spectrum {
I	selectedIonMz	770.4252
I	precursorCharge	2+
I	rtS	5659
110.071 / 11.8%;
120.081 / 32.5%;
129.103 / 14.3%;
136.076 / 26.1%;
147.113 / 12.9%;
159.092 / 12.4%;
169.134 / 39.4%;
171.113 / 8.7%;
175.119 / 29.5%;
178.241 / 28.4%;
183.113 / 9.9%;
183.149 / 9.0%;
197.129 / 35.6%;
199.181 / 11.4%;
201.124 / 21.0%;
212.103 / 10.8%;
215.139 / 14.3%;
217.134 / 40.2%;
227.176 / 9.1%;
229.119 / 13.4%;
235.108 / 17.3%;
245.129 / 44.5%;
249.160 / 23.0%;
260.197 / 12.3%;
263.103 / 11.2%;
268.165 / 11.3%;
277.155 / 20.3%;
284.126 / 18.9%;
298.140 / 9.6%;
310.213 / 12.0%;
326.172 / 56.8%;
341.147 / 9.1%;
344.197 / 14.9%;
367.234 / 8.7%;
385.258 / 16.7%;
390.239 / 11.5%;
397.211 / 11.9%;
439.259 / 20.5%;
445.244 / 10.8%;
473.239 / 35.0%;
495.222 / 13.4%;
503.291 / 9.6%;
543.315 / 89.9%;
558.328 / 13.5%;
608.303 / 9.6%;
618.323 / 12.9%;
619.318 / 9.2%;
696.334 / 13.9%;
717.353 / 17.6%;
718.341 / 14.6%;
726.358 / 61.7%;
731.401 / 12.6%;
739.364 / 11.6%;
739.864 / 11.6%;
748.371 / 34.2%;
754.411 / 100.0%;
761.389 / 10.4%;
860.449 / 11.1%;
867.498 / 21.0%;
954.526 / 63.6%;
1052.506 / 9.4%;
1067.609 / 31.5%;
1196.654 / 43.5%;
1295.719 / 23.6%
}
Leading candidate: FPVEISLPNPGELK
ID confidence: very high, 99%
Precursor mass error: +0.9 ppm; Matched intensity: 51%; Bond coverage: 9 of 13; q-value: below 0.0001; Residues the ladder does not order: F1-P2, P8-N9, P10-E12
Interpreted peaks: {"imm. F": 120.081, "y1-H2O": 129.103, "y1": 147.113, "a2": 217.134, "b2": 245.129, "y2": 260.197, "int(PGE)": 284.126, "int(PVE)": 326.172, "b3": 344.197, "int(PGEL)": 397.211, "int(PVEI)": 439.259, "a4": 445.244, "b4": 473.239, "int(PNPGE)": 495.222, "y5": 543.315, "int(PNPGEL)": 608.303, "y7": 754.411, "y8": 867.498, "y9": 954.526, "y10": 1067.609, "y11": 1196.654, "y12": 1295.719}

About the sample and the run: Sample origin: Moorella thermoacetica ATCC 39073. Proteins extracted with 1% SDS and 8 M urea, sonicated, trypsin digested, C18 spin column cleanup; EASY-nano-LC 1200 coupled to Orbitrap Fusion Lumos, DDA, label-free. Recorded for this sample: strain: ATCC 39073. Enzymatic digestion was performed using trypsin. Run on Orbitrap Fusion Lumos, fragmented with HCD.